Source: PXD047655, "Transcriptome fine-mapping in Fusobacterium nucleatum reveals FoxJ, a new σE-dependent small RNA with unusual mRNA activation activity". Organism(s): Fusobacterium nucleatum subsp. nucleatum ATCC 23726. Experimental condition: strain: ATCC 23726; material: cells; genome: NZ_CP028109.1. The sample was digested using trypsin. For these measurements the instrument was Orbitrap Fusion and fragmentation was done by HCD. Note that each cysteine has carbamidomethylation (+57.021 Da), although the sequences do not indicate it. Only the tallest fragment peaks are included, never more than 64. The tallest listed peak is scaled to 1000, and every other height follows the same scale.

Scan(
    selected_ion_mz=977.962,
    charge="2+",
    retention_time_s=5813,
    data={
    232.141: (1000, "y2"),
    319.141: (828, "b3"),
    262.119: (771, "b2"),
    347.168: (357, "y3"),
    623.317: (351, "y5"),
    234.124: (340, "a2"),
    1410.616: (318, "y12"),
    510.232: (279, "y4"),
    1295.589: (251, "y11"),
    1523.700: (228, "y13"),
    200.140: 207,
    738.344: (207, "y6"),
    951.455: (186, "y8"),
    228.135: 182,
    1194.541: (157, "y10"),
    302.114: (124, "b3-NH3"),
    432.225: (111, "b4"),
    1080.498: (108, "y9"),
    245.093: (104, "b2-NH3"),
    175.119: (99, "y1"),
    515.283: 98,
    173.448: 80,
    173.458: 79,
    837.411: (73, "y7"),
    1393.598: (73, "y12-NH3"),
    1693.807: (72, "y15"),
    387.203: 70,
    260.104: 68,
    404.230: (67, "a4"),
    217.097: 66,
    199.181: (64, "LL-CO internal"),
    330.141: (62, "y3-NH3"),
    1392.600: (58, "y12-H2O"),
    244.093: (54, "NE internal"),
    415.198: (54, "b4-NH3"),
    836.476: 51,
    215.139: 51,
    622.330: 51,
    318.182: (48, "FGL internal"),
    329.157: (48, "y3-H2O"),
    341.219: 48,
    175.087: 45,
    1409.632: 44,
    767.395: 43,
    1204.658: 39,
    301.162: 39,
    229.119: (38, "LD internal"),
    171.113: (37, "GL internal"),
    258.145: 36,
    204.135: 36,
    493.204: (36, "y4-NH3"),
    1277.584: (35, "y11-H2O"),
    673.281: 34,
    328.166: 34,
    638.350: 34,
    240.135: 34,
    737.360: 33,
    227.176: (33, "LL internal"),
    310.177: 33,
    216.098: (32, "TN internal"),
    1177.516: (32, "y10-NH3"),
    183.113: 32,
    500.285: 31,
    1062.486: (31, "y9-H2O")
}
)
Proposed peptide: NFGLLDTNENVDIYN[+0.9840]GR
Reliability: 0.50
Also possible: NFGILDTNENVDIYN[+0.9840]GR (0.50)
Leucine and isoleucine cannot be told apart here.
Measured neutral mass: 1953.909 Da